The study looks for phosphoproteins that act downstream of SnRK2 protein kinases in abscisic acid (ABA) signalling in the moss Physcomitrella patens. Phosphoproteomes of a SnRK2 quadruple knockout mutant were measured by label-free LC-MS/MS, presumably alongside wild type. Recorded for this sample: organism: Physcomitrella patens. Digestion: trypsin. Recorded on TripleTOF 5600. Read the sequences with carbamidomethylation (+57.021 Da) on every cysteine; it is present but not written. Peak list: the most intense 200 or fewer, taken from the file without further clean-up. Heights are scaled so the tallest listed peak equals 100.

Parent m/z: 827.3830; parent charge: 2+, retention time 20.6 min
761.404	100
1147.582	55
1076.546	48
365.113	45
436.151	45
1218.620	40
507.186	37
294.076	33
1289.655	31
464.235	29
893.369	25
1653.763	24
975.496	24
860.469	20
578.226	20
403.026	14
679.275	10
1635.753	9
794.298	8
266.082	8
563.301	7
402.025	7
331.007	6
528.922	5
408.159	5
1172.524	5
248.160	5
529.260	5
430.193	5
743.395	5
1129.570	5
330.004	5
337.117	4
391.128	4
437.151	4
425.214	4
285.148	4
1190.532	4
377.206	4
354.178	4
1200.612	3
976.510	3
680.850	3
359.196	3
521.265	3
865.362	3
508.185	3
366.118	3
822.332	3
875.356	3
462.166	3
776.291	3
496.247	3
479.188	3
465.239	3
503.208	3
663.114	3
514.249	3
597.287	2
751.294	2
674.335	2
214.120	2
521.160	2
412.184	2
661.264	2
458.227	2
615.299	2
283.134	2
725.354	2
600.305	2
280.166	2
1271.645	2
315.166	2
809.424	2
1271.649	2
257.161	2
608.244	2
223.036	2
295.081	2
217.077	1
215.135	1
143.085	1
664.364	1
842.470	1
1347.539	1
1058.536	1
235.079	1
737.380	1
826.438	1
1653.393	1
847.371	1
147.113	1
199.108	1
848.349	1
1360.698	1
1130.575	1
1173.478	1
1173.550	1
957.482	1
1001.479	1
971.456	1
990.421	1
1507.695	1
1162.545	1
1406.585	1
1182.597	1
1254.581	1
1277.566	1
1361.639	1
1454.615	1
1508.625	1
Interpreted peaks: -
Peptide matches: unknown